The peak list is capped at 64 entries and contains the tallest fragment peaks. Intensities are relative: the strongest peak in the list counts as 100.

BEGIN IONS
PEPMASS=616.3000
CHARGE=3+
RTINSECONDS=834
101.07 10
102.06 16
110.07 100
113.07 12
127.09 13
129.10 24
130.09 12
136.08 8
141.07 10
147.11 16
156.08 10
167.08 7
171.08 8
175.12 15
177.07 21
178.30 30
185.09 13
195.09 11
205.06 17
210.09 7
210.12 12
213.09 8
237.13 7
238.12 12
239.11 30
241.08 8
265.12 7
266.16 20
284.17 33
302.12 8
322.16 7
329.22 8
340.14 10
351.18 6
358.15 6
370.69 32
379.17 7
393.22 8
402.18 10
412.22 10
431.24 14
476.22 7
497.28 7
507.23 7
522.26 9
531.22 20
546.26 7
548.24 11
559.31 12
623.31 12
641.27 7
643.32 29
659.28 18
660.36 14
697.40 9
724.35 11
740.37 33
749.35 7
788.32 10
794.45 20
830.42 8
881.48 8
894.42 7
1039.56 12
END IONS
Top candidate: M(+15.99)GPPSGHQGTSPSLNVHK [very strong]
Modifications: oxidation on M1
Precursor error: -0.5 ppm
Precursor neutral mass: 1845.878 Da
Fragment ions:
ion	m/z
y(1)	147.11
y(2)	284.17
y(4)	497.28
y(6)	697.40
y(7)	794.45
y(8)	881.48
y(10)	1039.56
b(2)	205.06
b(3)	302.12
y(1)-H2O	129.10
y(1)-NH3	130.09
y(2)-H2O	266.16
b(2)-CH4SO	141.07
b(3)-CH4SO	238.12
a(2)	177.07
NVH internal	351.18
PSGH internal	379.17
PSLN internal	412.22
PPSGH internal	476.22
PSGHQ internal	507.23
immonium Q	101.07
immonium H	110.07

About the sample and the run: Species: Scylla paramamosain. Digestion: trypsin. Note that the data were acquired on Orbitrap Fusion Lumos with HCD fragmentation.